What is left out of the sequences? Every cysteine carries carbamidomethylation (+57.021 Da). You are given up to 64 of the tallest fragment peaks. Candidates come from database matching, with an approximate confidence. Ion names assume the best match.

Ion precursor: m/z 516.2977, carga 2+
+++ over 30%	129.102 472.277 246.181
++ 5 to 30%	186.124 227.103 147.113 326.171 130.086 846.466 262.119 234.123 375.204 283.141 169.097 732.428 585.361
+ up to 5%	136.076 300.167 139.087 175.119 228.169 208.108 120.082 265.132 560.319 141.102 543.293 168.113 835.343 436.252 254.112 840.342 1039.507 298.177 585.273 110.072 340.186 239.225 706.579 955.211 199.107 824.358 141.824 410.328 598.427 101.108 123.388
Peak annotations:
| m/z | ion |
|---|---|
| 147.113 | y1 +K |
| 246.181 | y2 +V |
| 472.277 | y4 +PE |
| 585.361 | y5 +I |
| 732.428 | y6 +F |
| 846.466 | y7 +N |
| 186.124 | b2 +GK |
| 300.167 | b3 +N |
| 560.319 | b5 +FI |
| 129.102 | y1-18 |
| 130.086 | y1-17 |
| 228.169 | y2-18 |
| 168.113 | b2-18 |
| 169.097 | b2-17 |
| 283.141 | b3-17 |
| 543.293 | b5-17 |
| 199.107 | internal-PE-28 |
| 227.103 | internal-PE |
| 234.123 | internal-NF-28 |
| 262.119 | internal-NF |
| 326.171 | internal-PEV |
| 340.186 | internal-IPE |
| 375.204 | internal-NFI |
| 101.108 | immonium K |
| 120.082 | immonium F |
Likeliest peptide: GKNFIPEVK (almost certain)
Modifications: none | Molecular formula: C48H78N12O13 | Monoisotopic mass: 1030.5811 Da | Precursor error: -0.3 ppm | Explained intensity: 87% | Bond coverage: 6 of 8 | Source protein: Prothrombin (LOC106561958, A0A1S3KUC3) | Protein positions: 250-258 | Order taken from the database: G1-K2, P6-E7

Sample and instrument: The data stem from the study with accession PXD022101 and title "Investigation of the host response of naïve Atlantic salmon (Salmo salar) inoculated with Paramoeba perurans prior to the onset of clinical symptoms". Organism: Salmo salar. Sample details: material: blood serum. Cleavage enzyme: trypsin. Fragmentation was carried out by HCD, with Q Exactive as the instrument.